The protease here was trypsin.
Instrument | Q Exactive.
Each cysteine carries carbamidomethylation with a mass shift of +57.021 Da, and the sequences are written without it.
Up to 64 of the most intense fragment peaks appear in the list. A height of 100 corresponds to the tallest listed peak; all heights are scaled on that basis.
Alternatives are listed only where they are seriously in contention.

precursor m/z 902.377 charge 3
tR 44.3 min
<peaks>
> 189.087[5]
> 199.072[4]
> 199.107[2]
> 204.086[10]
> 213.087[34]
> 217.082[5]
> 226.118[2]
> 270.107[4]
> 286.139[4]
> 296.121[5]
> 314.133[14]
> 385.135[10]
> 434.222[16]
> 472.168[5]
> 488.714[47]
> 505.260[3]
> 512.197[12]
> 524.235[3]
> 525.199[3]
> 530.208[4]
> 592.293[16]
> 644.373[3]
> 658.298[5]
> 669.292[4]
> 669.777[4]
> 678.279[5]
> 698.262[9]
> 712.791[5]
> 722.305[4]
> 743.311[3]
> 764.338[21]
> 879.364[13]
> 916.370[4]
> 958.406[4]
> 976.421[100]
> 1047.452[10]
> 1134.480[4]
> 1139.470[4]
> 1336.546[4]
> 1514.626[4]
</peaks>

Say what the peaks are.
ion	m/z
a2	189.09
b2-H2O	199.07
internal PD	213.09
b2	217.08
internal GPD	270.11
a3	286.14
b3-H2O	296.12
b3	314.13
internal PDGD	385.14
y4	434.22
internal PDGDS	472.17
y10++	488.71
y5	505.26
b5-H2O	512.20
y11++	524.24
b5	530.21
y6	592.29
internal PDTTDK	658.30
y8	764.34
y9	879.36
y19++	916.37
y10-H2O	958.41
y10	976.42
y11	1047.45
y12	1134.48
b11-H2O	1139.47
y14	1336.55

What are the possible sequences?
ESPDTTDKPEGPDSDSAPDGDSASAEK 99%

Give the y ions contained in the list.
y4, y5, y6, y8, y9, y10, y11, y12, y14 and y19.

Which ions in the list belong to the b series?
b2, b3 and b5.

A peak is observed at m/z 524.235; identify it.
m/z 524.235 is identified as y11++, representing the last 11 residues (APDGDSASAEK), charge 2+.

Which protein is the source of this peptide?
Protein starmaker (stm, A2VD23), residues 183 to 209.